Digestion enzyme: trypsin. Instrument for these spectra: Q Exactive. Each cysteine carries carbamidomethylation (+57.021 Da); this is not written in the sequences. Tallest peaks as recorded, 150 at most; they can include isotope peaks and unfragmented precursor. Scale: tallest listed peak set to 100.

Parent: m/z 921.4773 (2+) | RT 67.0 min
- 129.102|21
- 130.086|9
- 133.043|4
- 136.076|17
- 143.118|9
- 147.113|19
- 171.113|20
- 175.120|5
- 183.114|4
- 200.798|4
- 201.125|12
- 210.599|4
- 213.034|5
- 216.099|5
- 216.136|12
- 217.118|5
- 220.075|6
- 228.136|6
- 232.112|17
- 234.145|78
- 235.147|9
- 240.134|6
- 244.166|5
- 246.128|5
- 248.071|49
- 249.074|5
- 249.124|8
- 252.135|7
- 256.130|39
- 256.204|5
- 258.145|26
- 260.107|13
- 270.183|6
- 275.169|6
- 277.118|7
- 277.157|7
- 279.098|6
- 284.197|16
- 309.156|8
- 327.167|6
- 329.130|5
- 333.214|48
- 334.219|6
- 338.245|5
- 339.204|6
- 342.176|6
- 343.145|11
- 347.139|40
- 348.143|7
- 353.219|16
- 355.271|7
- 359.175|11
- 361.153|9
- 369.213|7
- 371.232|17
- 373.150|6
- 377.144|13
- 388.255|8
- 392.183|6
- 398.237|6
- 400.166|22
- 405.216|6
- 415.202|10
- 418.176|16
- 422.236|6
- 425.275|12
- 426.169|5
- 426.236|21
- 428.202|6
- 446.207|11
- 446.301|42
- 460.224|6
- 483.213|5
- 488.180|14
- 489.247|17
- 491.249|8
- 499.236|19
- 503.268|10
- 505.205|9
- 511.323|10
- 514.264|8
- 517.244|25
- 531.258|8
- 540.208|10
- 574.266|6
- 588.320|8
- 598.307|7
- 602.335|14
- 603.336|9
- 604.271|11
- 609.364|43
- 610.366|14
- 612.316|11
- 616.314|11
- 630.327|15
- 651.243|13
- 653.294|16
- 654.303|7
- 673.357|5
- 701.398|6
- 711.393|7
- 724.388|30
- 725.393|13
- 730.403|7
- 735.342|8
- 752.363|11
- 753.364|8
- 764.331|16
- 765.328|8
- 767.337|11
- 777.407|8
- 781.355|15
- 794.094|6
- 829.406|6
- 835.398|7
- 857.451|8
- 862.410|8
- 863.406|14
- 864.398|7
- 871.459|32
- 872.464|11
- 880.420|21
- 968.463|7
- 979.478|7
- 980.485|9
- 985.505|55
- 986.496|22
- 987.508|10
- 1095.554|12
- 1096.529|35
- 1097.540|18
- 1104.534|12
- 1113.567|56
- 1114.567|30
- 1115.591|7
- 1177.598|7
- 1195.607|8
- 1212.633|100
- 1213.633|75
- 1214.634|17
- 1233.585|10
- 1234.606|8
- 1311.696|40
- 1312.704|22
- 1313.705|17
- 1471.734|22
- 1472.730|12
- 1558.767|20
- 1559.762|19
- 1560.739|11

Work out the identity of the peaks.
y1-H2O: 129.102
y1-NH3: 130.086
imm(C(cam)): 133.043
imm(Y): 136.076
a2: 143.118
y1: 147.113
b2: 171.113
int. IS-H2O: 183.114
int. IS: 201.125
y2-H2O: 216.136
y2-NH3: 217.118
int. SC-CO: 220.075
int. VQ: 228.136
int. CV-CO: 232.112
y2: 234.145
y2 13C: 235.147
int. GIS-H2O: 240.134
int. SC: 248.071
int. SC 13C: 249.074
a3: 256.204
int. GIS: 258.145
int. CV: 260.107
int. YL: 277.157
int. DY: 279.098
b3: 284.197
int. SCV-H2O: 329.130
y3: 333.214
y3 13C: 334.219
int. VQN: 342.176
int. ISC-H2O: 343.145
int. SCV: 347.139
int. SCV 13C: 348.143
b4-H2O: 353.219
int. CVV: 359.175
int. ISC: 361.153
b4: 371.232
int. NFD: 377.144
int. DYL: 392.183
int. GISC: 418.176
int. FDY: 426.169
int. SCVV: 446.207
y4: 446.301
int. ISCV: 460.224
int. VQNF: 489.247
int. DYLV: 491.249
a5: 503.268
int. QNFD: 505.205
b5: 531.258
int. NFDY: 540.208
y10-NH3^2+: 598.307
a6: 602.335
a6 13C: 603.336
y5: 609.364
y5 13C: 610.366
b6-H2O: 612.316
b6: 630.327
b7-H2O: 711.393
y6: 724.388
y6 13C: 725.393
b8: 857.451
y7: 871.459
y7 13C: 872.464
y8-NH3: 968.463
y8: 985.505
y9-H2O: 1095.554
y9-NH3: 1096.529
y9-NH3 13C: 1097.540
y9: 1113.567
y9 13C: 1114.567
y10-NH3: 1195.607
y10: 1212.633
y10 13C: 1213.633
y10 13C2: 1214.634
b11: 1233.585
y11: 1311.696
y11 13C: 1312.704
y11 13C2: 1313.705
y12: 1471.734
y12 13C: 1472.730
y13: 1558.767
y13 13C: 1559.762

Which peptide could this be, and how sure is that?
LGISCVVQNFDYLVSK (99%)

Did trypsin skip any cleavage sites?
No, none.

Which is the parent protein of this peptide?
DHHA2 domain-containing protein (FUG_LOCUS89272, A0A4E9DNE1, Gibberella zeae), residues 267 to 282.